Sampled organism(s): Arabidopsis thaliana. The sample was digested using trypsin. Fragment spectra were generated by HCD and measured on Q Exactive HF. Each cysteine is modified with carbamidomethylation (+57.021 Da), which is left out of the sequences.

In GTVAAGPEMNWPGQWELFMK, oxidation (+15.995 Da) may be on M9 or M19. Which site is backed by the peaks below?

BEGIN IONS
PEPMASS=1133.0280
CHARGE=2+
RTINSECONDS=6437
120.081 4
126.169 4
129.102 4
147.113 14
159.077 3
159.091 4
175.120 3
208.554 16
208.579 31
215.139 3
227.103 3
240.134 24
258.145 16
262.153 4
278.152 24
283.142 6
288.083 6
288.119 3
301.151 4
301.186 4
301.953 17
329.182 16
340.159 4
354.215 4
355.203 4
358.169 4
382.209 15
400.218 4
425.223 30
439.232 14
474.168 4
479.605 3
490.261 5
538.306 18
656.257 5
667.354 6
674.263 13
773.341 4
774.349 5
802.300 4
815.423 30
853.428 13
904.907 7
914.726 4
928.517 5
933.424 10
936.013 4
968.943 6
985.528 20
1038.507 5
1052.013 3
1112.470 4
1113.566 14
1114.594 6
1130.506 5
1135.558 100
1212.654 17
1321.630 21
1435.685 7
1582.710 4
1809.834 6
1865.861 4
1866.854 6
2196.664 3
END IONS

M9, not M19, is consistent with y2 at 278.152, y3 at 425.223 and y9 at 1135.558. The modification is on M9: GTVAAGPEM[+15.9949]NWPGQWELFMK.

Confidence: 0.99
Annotation: 120.081 -> imm. F; 129.102 -> y1-H2O; 147.113 -> y1; 159.077 -> b2; 159.091 -> imm. W; 227.103 -> internal PE; 240.134 -> b3-H2O; 258.145 -> b3; 278.152 -> y2; 283.142 -> internal PGQ; 301.186 -> a4; 329.182 -> b4; 382.209 -> b5-H2O; 400.218 -> b5; 425.223 -> y3; 439.232 -> b6-H2O; 538.306 -> y4; 667.354 -> y5; 674.263 -> internal PEM[+15.9949]NW; 853.428 -> y6; 904.907 -> y14^2; 933.424 -> y15^2; 968.943 -> y16^2; 1038.507 -> y8; 1112.470 -> b11-H2O; 1130.506 -> b11; 1135.558 -> y9; 1321.630 -> y10; 1435.685 -> y11; 1582.710 -> y12; 1865.861 -> y15; 1866.854 -> y15 13C